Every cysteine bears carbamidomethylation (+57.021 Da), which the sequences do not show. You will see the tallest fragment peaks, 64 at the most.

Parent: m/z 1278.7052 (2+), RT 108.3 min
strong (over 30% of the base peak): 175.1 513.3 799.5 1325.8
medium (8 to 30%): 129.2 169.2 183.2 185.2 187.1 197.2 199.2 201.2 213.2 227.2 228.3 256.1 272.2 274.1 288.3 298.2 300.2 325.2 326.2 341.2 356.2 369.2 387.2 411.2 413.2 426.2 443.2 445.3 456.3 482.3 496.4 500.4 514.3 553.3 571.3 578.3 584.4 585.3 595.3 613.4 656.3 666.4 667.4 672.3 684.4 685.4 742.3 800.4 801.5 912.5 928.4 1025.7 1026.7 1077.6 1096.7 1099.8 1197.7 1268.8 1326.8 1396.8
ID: AIASIDLLFESAGATALINTAPLQR (99%)
PTMs: none | Monoisotopic mass: 2555.3959 Da | Error: -0.0 ppm | Matched intensity: 49% | Cleavages seen: 17 of 24 | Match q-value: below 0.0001 | Measured neutral mass: 2555.396 Da
Peak annotations:
  175.1 y1 +R
  513.3 y4 +PLQ
  584.4 y5 +A
  685.4 y6 +T
  799.5 y7 +N
  912.5 y8 +I
  1025.7 y9 +L
  1096.7 y10 +A
  1197.7 y11 +T
  1268.8 y12 +A
  1325.8 y13 +G
  1396.8 y14 +A
  185.2 b2 +AI
  256.1 b3 +A
  456.3 b5 +SI
  571.3 b6 +D
  684.4 b7 +L
  496.4 y4-NH3
  325.2 b4-H2O
  553.3 b6-H2O
  666.4 b7-H2O
  514.3 y4 isotope
  800.4 y7 isotope
  1026.7 y9 isotope
  1326.8 y13 isotope

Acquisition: Material from Mycolicibacterium smegmatis was analysed. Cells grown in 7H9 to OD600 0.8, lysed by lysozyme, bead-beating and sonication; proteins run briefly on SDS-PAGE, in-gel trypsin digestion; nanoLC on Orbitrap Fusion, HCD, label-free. The sample: material: whole cells; medium: Middlebrook 7H9; time: mid-exponential phase (OD600 0.8); genotype: wild type. Protease: trypsin. Spectrometer: Orbitrap Fusion. MS2 resolution: low (0.5 m/z tolerance).